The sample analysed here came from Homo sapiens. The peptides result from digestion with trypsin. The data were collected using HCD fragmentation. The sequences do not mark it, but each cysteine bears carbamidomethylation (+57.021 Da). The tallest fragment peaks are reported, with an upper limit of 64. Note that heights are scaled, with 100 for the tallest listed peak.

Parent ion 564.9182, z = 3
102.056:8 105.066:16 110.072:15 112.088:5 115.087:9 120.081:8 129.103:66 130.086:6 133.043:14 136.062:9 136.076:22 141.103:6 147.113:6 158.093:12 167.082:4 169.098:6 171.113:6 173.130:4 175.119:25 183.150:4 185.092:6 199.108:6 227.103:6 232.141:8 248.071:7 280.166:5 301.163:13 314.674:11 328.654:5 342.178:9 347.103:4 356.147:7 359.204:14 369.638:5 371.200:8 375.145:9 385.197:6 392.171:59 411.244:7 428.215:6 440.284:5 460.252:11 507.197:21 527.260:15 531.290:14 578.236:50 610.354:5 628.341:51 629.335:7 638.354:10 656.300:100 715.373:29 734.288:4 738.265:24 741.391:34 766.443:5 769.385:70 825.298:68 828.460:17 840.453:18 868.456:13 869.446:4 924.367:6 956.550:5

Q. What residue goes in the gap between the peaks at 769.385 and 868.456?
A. The observed gap, 99.071, agrees with the residue mass of valine (V), 99.068.

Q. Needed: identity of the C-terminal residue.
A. Residue: arginine (R).

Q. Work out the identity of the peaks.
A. [(175.12, "y1"), (232.14, "y2"), (392.17, "y3"), (507.20, "y4"), (578.24, "y5"), (738.27, "y6"), (369.64, "y6^2+"), (825.30, "y7"), (924.37, "y8"), (301.16, "b3"), (527.26, "b5"), (656.30, "b6"), (328.65, "b6^2+"), (769.39, "b7"), (385.20, "b7^2+"), (868.46, "b8"), (158.09, "y1-17"), (375.15, "y3-17"), (741.39, "a7"), (840.45, "a8"), (199.11, "internal-PE-28"), (227.10, "internal-PE"), (248.07, "internal-SC"), (347.10, "internal-CAD"), (356.15, "internal-PEE"), (102.06, "E immonium"), (112.09, "R-17 immonium"), (133.04, "C(cam) immonium")]

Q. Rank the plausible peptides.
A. SGRPEELVSCADCGR
Estimated confidence: 99%
Other candidates: none

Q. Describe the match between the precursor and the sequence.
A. The error is -1.6 ppm relative to the theoretical m/z of 564.9191.

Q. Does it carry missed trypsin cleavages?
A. Zero missed sites.

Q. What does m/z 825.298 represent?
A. You are looking at y7 at m/z 825.298, which corresponds to the last 7 residues (SCADCGR), charge 1+.